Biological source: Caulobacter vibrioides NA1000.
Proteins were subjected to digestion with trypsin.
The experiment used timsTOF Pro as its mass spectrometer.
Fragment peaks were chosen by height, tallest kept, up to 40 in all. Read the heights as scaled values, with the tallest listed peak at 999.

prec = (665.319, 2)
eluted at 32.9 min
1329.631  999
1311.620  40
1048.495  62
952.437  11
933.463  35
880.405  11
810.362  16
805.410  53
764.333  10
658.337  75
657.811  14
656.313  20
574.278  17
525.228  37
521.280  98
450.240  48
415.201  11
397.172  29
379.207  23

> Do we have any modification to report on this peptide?
Yes, cyclisation to pyroglutamate on the N-terminus.

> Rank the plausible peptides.
[Gln->pyro-Glu]-QAVDQFHAAFGR - 0.99

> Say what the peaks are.
1329.631 -> precursor | 521.280 -> y5 | 658.337 -> y6 | 1048.495 -> y9 | 805.410 -> y7 | 450.240 -> y4 | 525.228 -> b5 | 933.463 -> y8 | 397.172 -> b4 | 379.207 -> y3 | 656.313 -> precursor-H2O²⁺ | 574.278 -> y10²⁺ | 880.405 -> b8

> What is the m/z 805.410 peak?
Peak m/z 805.410 -> y7: the last 7 residues (FHAAFGR), charge 1+.

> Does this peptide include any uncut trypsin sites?
Zero missed sites.

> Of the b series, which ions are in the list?
b4, b5 and b8.